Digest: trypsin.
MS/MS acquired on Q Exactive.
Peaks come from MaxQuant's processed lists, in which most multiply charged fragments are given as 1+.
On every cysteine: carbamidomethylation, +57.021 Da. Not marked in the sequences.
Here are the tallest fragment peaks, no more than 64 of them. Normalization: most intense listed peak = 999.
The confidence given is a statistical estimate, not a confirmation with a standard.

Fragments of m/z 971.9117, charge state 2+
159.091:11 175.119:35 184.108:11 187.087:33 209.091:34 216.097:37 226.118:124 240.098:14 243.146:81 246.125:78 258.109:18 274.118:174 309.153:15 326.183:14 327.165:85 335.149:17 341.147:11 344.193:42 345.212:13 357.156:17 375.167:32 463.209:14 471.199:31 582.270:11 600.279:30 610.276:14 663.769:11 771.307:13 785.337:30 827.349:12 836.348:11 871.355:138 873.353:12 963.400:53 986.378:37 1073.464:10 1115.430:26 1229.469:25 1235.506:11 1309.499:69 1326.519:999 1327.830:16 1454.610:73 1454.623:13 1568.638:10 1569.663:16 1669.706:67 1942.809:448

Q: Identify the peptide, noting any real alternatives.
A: SWTNKPNEDTCFQCR [0.99]

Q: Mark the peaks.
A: 1326.519 is y10 | 1942.809 is precursor | 274.118 is b2 | 871.355 is y6 | 243.146 is int. NK | 246.125 is a2 | 1454.610 is y11 | 1309.499 is y10-NH3 | 1669.706 is y13 | 963.400 is precursor-NH3^2 | 344.193 is int. TNK | 986.378 is y7 | 216.097 is int. TN | 175.119 is y1 | 375.167 is b3 | 471.199 is b4-H2O | 600.279 is b5-NH3 | 1115.430 is y8 | 1229.469 is y9 | 357.156 is b3-H2O | 335.149 is y2 | 463.209 is y3 | 326.183 is int. TNK-H2O | 610.276 is y4 | 159.091 is Imm-W | 341.147 is int. PNE | 663.769 is y10^2

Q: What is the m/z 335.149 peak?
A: m/z 335.149: y2, the last 2 residues (CR), charge 1+.

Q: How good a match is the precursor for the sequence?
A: theoretical_mz=971.9122; error=-0.5 ppm.

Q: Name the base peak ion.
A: The peak at m/z 1326.519 is assigned to y10, which represents the last 10 residues (PNEDTCFQCR), charge 1+.

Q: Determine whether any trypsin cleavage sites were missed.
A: No site was missed.